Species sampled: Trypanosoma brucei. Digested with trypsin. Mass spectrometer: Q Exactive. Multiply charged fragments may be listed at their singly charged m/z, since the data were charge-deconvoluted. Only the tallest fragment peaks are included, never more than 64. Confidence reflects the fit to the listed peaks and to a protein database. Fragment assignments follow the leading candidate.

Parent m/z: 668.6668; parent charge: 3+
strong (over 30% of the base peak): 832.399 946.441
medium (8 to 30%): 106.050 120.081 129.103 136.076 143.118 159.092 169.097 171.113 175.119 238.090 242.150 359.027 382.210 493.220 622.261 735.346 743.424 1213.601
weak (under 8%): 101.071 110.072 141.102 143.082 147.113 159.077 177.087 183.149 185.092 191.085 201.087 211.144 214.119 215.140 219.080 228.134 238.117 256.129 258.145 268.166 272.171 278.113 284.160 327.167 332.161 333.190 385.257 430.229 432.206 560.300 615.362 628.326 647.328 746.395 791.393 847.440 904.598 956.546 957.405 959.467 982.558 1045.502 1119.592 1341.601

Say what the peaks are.
175.119 [y1 +R], 333.190 [y3 +AS], 493.220 [y4 +C[Carbamidomethyl]], 622.261 [y5 +E], 735.346 [y6 +L], 832.399 [y7 +P], 946.441 [y8 +N], 1045.502 [y9 +V], 1213.601 [y11 +PA], 171.113 [b2 +AV], 242.150 [b3 +A], 628.326 [b7], 791.393 [b8 +Y], 143.118 [a2], 141.102 [internal PA-CO], 159.077 [internal AS], 169.097 [internal PA], 183.149 [internal PL-CO], 201.087 [internal AE], 211.144 [internal PL], 214.119 [internal VN], 258.145 [internal SGI], 268.166 [internal PAV], 332.161 [internal YPA], 382.210 [internal PAVN], 136.076 [immonium Y]

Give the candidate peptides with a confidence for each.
{"AVAESGIYPAVNPLEC[Carbamidomethyl]ASR": "99%"}